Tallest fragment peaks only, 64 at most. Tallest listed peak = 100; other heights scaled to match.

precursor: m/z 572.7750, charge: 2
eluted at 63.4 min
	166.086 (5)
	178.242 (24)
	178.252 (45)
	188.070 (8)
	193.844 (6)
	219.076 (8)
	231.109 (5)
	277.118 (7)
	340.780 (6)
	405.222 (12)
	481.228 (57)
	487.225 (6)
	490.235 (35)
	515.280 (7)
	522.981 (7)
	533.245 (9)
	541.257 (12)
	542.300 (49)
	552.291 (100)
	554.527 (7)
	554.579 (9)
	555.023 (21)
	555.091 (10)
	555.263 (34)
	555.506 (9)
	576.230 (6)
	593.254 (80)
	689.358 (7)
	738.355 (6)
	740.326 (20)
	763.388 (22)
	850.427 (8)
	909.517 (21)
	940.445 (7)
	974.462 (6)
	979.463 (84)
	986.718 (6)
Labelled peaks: 166.086 is y1 | 593.254 is y5 | 740.326 is y6 | 405.222 is b3 | 552.291 is b4 | 763.388 is b6 | 850.427 is b7 | 979.463 is b8 | 490.235 is b8^2 | 277.118 is y2-H2O | 576.230 is y5-NH3 | 481.228 is b8-H2O^2
Call: RTFFPNSEF (0.99)
Modifications: none
Precursor mass error: +0.5 ppm
Cleavages seen: 5 of 8
Protein: BRCA1-A complex subunit Abraxas 1 (ABRAXAS1, Q6UWZ7)
Position in protein: 285-293
Order not fixed by the main ion series: R1-F3, P5-N6

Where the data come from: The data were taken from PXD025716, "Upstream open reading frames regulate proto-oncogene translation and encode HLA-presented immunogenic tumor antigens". The origin of the sample is Homo sapiens. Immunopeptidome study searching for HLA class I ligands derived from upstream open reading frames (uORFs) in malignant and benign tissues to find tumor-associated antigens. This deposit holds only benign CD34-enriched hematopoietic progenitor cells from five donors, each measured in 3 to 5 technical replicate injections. Recorded for this sample: material: CD34-enriched hematopoietic progenitor cells from mobilized blood; clinical group: benign (no hematological malignancy); extract: HLA class I peptides (W6/32 immunoaffinity); method: nano-LC-MS/MS, Orbitrap Fusion Lumos, CID, positive. A protease was not used on the sample before the peptides were measured. Fragment ions were generated by CID.